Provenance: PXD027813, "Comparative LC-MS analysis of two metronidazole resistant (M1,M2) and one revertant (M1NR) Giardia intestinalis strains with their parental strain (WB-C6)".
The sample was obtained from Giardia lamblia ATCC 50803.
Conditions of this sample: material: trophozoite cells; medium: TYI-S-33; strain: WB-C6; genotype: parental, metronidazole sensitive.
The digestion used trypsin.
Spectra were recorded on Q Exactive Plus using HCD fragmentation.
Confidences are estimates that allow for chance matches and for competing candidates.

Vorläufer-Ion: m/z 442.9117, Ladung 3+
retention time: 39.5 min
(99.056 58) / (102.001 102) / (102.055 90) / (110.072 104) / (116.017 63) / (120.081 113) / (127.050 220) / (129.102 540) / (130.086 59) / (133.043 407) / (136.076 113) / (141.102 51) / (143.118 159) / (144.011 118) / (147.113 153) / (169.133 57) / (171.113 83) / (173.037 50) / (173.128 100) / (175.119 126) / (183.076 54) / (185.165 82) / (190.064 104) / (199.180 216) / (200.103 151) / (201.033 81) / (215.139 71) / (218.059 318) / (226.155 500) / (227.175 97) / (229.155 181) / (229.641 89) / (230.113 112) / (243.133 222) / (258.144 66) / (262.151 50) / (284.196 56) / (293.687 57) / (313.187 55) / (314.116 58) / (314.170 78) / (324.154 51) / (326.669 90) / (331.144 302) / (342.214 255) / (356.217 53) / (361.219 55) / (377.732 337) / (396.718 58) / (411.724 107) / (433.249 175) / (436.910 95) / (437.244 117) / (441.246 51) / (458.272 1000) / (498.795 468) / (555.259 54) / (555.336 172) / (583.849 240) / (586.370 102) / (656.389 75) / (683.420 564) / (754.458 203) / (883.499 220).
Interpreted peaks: 175.12 (y1 +R) | 262.15 (y2 +S) | 361.22 (y3 +V) | 458.27 (y4 +P) | 229.64 (y4^2) | 586.37 (y5 +K) | 293.69 (y5^2) | 683.42 (y6 +P) | 342.21 (y6^2) | 754.46 (y7 +A) | 377.73 (y7^2) | 883.50 (y8 +E) | 498.80 (y9^2 +I) | 555.34 (y10^2 +L) | 583.85 (y11^2 +G) | 218.06 (b2 +C[Carbamidomethyl]G) | 331.14 (b3 +L) | 441.25 (y4-NH3) | 433.25 (y8-H2O^2) | 555.26 (b5-H2O) | 133.04 (a1) | 190.06 (a2) | 436.91 (prec-H2O^3) | 143.12 (internal GL-CO) | 171.11 (internal GL) | 199.18 (internal LI-CO) | 215.14 (internal IE-CO) | 226.16 (internal PK) | 227.18 (internal LI) | 243.13 (internal IE) | 284.20 (internal GLI) | 314.17 (internal IEA) | 356.22 (internal LIE) | 102.06 (immonium E) | 437.24 (prec-H2O^3 13C)
Peptide matches: {"C[Carbamidomethyl]GLIEAPKPVSR": 0.99}
Modifications: carbamidomethylation on C1
Formula: C57H99N17O17S
Monoisotopic mass: 1325.7126 Da
Share of listed intensity explained: 70%
Cleavages seen: 11 of 11
Organism: Giardia intestinalis
Measured neutral mass: 1325.713 Da